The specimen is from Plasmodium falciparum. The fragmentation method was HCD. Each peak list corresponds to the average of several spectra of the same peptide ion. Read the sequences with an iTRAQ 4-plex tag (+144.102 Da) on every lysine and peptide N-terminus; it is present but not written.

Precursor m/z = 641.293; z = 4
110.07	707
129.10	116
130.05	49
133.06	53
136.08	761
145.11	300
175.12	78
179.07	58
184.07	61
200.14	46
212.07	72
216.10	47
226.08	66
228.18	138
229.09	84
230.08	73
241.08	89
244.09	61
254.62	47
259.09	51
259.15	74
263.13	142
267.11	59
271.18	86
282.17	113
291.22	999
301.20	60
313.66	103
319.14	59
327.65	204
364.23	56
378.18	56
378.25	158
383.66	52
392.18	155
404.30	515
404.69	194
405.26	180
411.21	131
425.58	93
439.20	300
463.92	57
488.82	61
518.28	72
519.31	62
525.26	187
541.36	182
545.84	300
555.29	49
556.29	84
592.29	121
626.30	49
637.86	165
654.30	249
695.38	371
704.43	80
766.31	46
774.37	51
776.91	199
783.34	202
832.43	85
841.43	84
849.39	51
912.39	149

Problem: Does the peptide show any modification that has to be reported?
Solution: Yes. Modification(s): phosphorylation on S9.

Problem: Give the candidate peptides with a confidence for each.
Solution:
1. HENEEEYDS(ph)DNKYHLK, 0.99

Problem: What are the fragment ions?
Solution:
| m/z | ion |
|---|---|
| 110.07 | immonium H |
| 136.08 | immonium Y |
| 145.11 | cleaved tag |
| 216.10 | int. EN-CO |
| 226.08 | int. EN-H2O |
| 230.08 | int. DN |
| 241.08 | int. EE-H2O |
| 244.09 | int. EN |
| 254.62 | b3-NH3²⁺ |
| 259.09 | int. EE |
| 263.13 | b3²⁺ |
| 271.18 | y3²⁺ |
| 282.17 | b1 |
| 291.22 | y1 |
| 319.14 | b4-NH3²⁺ |
| 327.65 | b4²⁺ |
| 364.23 | y6³⁺ |
| 383.66 | b5-NH3²⁺ |
| 392.18 | b5²⁺ |
| 404.30 | y2 |
| 411.21 | b2 |
| 488.82 | y5²⁺ |
| 525.26 | b3 |
| 541.36 | y3 |
| 545.84 | y6²⁺ |
| 626.30 | a4 |
| 637.86 | y8-H3PO4²⁺ |
| 654.30 | b4 |
| 695.38 | y9-H3PO4²⁺ |
| 704.43 | y4 |
| 766.31 | b5-NH3 |
| 776.91 | y10-H3PO4²⁺ |
| 783.34 | b5 |
| 841.43 | y11-H3PO4²⁺ |
| 912.39 | b6 |

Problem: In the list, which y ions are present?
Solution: y1, y2, y3, y4, y5 and y6.

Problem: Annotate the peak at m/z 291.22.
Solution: What appears at m/z 291.22 is y1, namely the last residue (K), charge 1+.

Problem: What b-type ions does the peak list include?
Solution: b1, b2, b3, b4, b5 and b6.